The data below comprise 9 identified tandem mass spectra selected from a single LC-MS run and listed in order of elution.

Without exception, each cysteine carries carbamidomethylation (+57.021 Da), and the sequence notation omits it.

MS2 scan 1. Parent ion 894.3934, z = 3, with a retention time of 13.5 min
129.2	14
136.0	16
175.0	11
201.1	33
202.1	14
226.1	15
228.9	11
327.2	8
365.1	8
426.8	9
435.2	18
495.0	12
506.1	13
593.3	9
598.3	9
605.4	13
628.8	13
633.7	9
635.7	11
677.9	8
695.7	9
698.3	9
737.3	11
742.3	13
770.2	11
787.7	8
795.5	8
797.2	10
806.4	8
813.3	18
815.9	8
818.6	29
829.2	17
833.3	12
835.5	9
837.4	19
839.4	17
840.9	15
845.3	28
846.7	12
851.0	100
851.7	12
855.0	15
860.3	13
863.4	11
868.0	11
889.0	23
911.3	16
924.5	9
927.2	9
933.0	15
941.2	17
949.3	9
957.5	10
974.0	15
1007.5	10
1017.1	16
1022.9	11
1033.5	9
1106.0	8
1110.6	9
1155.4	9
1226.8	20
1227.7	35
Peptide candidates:
1) MPPQQSDYNSYNSNNAQHVASNSK (0.90)
Elemental formula: C110H165N35O42S
Identified fragments: 851.0 is y23^3+; 201.1 is a2; 435.2 is y4; 941.2 is y9; 136.0 is immonium Y; 742.3 is y7; 506.1 is y5; 628.8 is y12^2+; 605.4 is y6; 228.9 is b2; 868.0 is y16^2+; 949.3 is y17^2+

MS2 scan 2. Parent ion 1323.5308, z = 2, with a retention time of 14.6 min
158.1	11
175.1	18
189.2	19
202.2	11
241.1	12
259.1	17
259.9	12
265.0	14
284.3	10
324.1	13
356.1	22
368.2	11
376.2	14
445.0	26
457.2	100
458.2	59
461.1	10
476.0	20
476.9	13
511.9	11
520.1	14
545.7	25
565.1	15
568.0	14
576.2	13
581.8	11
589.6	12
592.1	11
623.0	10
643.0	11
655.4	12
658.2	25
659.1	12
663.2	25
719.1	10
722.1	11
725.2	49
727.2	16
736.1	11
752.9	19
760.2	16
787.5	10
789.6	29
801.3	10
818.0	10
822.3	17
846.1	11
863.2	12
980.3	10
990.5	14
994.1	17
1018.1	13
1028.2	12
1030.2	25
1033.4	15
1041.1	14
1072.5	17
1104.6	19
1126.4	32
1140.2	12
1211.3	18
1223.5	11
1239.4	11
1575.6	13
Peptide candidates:
1) TSEEYDSSATETADEENENSPANR (0.90)
Elemental formula: C103H156N30O52
Protein's organism: Drosophila melanogaster
Identified fragments: 457.2 is y4; 725.2 is b6; 658.2 is y6; 175.1 is y1; 1575.6 is y14; 659.1 is y6 iso1; 592.1 is b5-H2O; 158.1 is y1-NH3

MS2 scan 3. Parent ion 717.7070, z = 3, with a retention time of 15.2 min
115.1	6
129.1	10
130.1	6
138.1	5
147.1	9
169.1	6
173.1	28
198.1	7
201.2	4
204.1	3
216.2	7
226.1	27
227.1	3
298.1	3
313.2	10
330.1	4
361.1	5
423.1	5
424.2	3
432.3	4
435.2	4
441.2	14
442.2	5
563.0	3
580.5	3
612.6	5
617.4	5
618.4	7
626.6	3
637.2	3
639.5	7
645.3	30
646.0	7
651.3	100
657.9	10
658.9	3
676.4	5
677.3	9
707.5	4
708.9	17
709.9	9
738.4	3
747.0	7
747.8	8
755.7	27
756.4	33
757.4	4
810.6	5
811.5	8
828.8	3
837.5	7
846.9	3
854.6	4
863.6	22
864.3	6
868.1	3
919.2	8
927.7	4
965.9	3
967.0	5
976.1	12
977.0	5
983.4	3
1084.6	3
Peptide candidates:
1) SIPQSQPVTETNNHSVATIK (0.99)
Elemental formula: C91H151N27O33
Protein's organism: Drosophila melanogaster
Identified fragments: 651.3 is y18^3+; 756.4 is y14^2+; 645.3 is y18-H2O^3+; 173.1 is a2; 863.6 is y16^2+; 976.1 is y18^2+; 657.9 is y12^2+; 129.1 is y1-H2O; 147.1 is y1; 837.5 is b8; 618.4 is y6; 201.2 is b2; 432.3 is y4; 927.7 is y17^2+; 707.5 is y13^2+; 1084.6 is y10; 298.1 is b3; 983.4 is y9

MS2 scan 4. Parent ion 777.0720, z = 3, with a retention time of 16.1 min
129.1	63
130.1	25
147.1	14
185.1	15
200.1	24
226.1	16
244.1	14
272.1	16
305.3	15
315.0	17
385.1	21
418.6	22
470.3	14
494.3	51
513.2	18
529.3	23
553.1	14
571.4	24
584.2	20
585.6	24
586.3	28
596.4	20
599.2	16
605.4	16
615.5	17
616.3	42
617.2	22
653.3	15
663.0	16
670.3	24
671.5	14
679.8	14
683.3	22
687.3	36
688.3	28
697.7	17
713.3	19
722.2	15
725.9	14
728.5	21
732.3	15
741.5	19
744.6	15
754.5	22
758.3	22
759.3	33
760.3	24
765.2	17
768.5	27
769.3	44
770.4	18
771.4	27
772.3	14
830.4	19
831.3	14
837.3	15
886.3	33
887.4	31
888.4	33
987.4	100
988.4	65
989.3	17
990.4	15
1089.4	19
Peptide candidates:
1) KQQLTAVGTNEATPSAEQAVAKS (0.90)
Elemental formula: C97H165N29O37
Protein's organism: Drosophila melanogaster
Identified fragments: 987.4 is y10; 988.4 is y10 iso1; 129.1 is b2^2+; 494.3 is y10^2+; 769.3 is b7; 585.6 is b11^2+; 670.3 is b6; 385.1 is b3; 830.4 is y17^2+; 770.4 is b7 iso1; 599.2 is b5; 653.3 is b6-NH3; 305.3 is y3; 732.3 is y7

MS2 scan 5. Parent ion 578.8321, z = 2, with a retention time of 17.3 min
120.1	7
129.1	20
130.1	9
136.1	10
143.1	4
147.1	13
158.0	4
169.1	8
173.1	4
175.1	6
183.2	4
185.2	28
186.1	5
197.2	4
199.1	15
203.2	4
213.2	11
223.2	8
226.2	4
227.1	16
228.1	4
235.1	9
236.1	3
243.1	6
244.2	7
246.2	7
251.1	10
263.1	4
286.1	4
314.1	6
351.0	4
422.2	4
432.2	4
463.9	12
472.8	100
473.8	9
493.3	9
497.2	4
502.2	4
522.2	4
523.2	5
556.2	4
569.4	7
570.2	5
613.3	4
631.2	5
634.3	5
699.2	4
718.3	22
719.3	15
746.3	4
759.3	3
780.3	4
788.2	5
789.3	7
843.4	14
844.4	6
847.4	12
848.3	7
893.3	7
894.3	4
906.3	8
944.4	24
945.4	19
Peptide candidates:
1) VLPESSINAVK (0.99)
Elemental formula: C51H89N13O17
Protein's organism: Drosophila melanogaster
Identified fragments: 472.8 is y9^2+; 185.2 is a2; 944.4 is y9; 718.3 is y7; 129.1 is y1-H2O; 147.1 is y1; 463.9 is y9-H2O^2+; 847.4 is y8; 213.2 is b2; 893.3 is b9-H2O; 246.2 is y2; 848.3 is y8 iso1; 631.2 is y6

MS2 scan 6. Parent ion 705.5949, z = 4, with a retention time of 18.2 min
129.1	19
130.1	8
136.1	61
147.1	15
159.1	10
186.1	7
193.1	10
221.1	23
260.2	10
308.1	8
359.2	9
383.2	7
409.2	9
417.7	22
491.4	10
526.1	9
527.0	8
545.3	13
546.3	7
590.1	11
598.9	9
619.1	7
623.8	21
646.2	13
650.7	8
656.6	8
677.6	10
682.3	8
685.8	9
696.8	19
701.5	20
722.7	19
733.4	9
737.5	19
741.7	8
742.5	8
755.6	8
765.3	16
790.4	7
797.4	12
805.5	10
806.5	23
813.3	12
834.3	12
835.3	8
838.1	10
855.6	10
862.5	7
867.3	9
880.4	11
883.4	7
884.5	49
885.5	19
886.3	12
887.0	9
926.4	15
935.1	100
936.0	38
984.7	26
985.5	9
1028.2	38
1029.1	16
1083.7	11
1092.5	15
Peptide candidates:
1) YGSGSGQQSVTGVEQKEDVNSHWVIK (0.99)
Elemental formula: C121H187N35O43
Protein's organism: Drosophila melanogaster
Identified fragments: 935.1 is y16^2+; 136.1 is immonium Y; 884.5 is y15^2+; 1028.2 is y18^2+; 984.7 is y17^2+; 221.1 is b2; 806.5 is y13^2+; 623.8 is y16^3+; 701.5 is p-H2O^4+; 129.1 is y1-H2O; 765.3 is b8; 1092.5 is b12-NH3 or y19^2+; 147.1 is y1; 545.3 is y4; 834.3 is b9-H2O; 797.4 is b16^2+ or y13-H2O^2+; 590.1 is y15^3+; 260.2 is y2; 159.1 is immonium W; 193.1 is a2; 359.2 is y3; 867.3 is y24^3+; 733.4 is b15^2+; 685.8 is y18^3+; 308.1 is b3; 682.3 is y5; 790.4 is y21^3+; 383.2 is b8^2+; 883.4 is y7; 619.1 is b7-H2O

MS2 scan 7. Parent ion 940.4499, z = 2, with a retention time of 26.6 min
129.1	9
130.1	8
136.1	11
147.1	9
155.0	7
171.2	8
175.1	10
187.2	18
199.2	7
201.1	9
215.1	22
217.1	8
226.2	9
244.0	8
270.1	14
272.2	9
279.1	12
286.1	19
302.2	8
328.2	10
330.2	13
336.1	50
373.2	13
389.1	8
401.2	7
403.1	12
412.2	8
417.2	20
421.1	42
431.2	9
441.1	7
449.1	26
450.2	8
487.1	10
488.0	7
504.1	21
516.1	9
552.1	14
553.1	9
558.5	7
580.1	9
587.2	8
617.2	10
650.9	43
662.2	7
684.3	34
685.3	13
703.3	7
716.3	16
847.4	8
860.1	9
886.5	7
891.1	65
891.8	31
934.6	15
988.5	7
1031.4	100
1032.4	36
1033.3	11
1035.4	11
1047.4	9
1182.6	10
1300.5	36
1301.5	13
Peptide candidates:
1) YDGLMPGDPSYPTITPR (0.99)
Elemental formula: C84H126N20O27S
Protein's organism: Drosophila melanogaster
Identified fragments: 1031.4 is y9; 336.1 is b3; 650.9 is y12^2+; 421.1 is a4; 1300.5 is y12; 1032.4 is y9 iso1; 684.3 is y6; 449.1 is b4; 716.3 is b7-H2O or y13^2+; 934.6 is y8; 552.1 is a5; 685.3 is y6 iso1; 1301.5 is y12 iso1; 373.2 is y3; 279.1 is b2; 175.1 is y1; 272.2 is y2; 580.1 is b5; 431.2 is b4-H2O; 516.1 is y9^2+; 450.2 is b4 iso1; 587.2 is y5; 847.4 is y7

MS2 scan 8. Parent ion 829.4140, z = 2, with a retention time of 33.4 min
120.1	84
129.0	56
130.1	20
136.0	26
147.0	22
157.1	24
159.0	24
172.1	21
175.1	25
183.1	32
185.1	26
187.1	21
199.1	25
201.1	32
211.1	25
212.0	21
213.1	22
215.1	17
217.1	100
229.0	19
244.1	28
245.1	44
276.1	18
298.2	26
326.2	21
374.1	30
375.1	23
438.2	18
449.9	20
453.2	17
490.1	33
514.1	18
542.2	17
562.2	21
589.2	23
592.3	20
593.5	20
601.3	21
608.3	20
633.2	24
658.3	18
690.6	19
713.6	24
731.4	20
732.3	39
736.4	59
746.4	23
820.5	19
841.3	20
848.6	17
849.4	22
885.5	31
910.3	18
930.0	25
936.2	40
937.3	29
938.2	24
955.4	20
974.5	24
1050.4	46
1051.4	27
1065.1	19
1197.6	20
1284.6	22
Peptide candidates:
1) MLESFNSIFVDSLR (0.99)
Elemental formula: C74H116N18O23S
Protein's organism: Drosophila melanogaster
Identified fragments: 217.1 is a2; 120.1 is immonium F; 736.4 is y6; 1050.4 is y9; 245.1 is b2; 490.1 is y4; 374.1 is b3; 175.1 is y1; 157.1 is y1-H2O; 589.2 is y5; 1284.6 is y11; 849.4 is y7; 1197.6 is y10; 608.3 is b5; 820.5 is p-H2O^2+

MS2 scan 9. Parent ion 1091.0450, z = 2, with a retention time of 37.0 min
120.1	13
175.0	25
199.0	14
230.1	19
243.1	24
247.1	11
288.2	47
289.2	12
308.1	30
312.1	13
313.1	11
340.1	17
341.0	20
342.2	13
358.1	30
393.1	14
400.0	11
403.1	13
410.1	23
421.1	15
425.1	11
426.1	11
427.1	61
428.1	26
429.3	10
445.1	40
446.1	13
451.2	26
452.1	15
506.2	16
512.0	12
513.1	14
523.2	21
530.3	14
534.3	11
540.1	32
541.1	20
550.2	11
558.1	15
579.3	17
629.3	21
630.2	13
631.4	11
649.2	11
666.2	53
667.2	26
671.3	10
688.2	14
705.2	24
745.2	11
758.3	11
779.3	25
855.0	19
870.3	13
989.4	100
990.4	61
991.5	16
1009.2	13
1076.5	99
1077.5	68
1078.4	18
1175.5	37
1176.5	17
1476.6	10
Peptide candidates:
1) DNQSLFGDEVSPLLSQYIR (0.99)
Elemental formula: C96H149N25O33
Protein's organism: Drosophila melanogaster
Identified fragments: 989.4 is y8; 1076.5 is y9; 1077.5 is y9 iso1; 990.4 is y8 iso1; 427.1 is b4-H2O; 666.2 is y5; 288.2 is y2; 445.1 is b4; 1175.5 is y10; 540.1 is b5-H2O; 358.1 is b3; 667.2 is y5 iso1; 451.2 is y3; 175.0 is y1; 779.3 is y6; 705.2 is b6; 341.0 is b3-NH3; 230.1 is b2; 1176.5 is y10 iso1; 340.1 is b3-H2O; 579.3 is y4; 558.1 is b5; 688.2 is b6-NH3; 446.1 is b4 iso1; 120.1 is immonium F; 649.2 is y5-NH3; 745.2 is b7-NH3; 1476.6 is y13

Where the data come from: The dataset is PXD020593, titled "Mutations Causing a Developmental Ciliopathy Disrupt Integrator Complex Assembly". The study's record names Drosophila melanogaster and Homo sapiens. Nuclear extracts, anti-FLAG agarose immunoprecipitation, S-Trap digestion with trypsin; nanoLC-MS/MS on C18 PepMap column, Orbitrap Fusion, positive mode top-speed DDA with ion-trap CID MS/MS, label free. The protein sample was treated with trypsin for digestion. Which instrument? Orbitrap Fusion. Low-resolution MS/MS; allow 0.5 m/z on fragment masses.